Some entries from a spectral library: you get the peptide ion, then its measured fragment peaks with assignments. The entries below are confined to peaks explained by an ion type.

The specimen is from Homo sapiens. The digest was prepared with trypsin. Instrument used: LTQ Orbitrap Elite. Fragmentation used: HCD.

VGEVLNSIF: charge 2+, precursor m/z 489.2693
(120.080 100) [immonium F]
(129.102 4) [a2]
(157.097 13) [b2]
(166.086 98) [y1]
(173.128 15) [int. SI-28]
(184.070 6) [int. NS-18]
(185.164 5) [int. VL-28]
(187.070 5) [int. GE]
(201.123 7) [int. SI]
(202.082 6) [int. NS]
(213.159 7) [int. VL]
(228.133 7) [int. LN]
(229.118 6) [int. EV]
(258.143 4) [a3]
(279.170 5) [y2]
(286.139 42) [b3]
(297.154 15) [int. LNS-18]
(315.164 11) [int. LNS]
(327.201 5) [int. VLN]
(357.212 11) [a4]
(385.208 17) [b4]
(399.223 14) [int. GEVL]
(414.234 4) [int. VLNS]
(470.295 6) [a5]
(498.291 12) [b5]
(595.305 6) [b6-17]
(612.333 5) [b6]
(681.358 7) [b7-18]
(682.337 8) [b7-17]
(699.362 8) [b7]
Estimated confidence: near certain

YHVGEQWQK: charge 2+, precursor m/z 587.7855
(129.102 11) [y1-18]
(130.085 7) [y1-17]
(136.076 7) [immonium Y]
(147.113 10) [y1]
(159.092 18) [immonium W]
(209.139 11) [int. HV-28]
(237.134 10) [int. HV]
(257.162 9) [y2-18]
(258.111 2) [int. EQ]
(258.143 11) [y2-17]
(273.134 26) [a2]
(275.172 9) [y2]
(301.129 100) [b2]
(315.131 10) [int. GEQ]
(382.190 2) [b3-18]
(400.198 26) [b3]
(414.199 7) [int. VGEQ]
(461.251 15) [y3]
(497.741 2) [y8-17(2+)]
(501.208 6) [int. GEQW]
(506.254 30) [y8(2+)]
(572.284 8) [y4-17]
(700.337 2) [y5-18]
(714.321 17) [b6]
(718.357 3) [y5]
(758.351 5) [y6-17]
(775.372 45) [y6]
(857.415 7) [y7-17]
(872.407 3) [a7]
(874.440 50) [y7]
(900.394 6) [b7]
(1011.502 2) [y8]
(1028.459 2) [b8]
Estimated confidence: near certain

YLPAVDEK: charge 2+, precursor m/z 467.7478
(129.102 11) [y1-18]
(130.086 5) [y1-17]
(136.075 100) [immonium Y]
(147.113 7) [y1]
(249.160 69) [a2]
(258.145 15) [y2-18]
(268.164 7) [int. PAV]
(276.156 19) [y2]
(277.156 11) [b2]
(329.674 30) [y6(2+)]
(373.171 3) [y3-18]
(383.192 31) [int. PAVD]
(391.183 14) [y3]
(490.248 19) [y4]
(512.234 11) [int. PAVDE]
(561.289 22) [y5]
(640.336 4) [y6-18]
(658.340 74) [y6]
Estimated confidence: near certain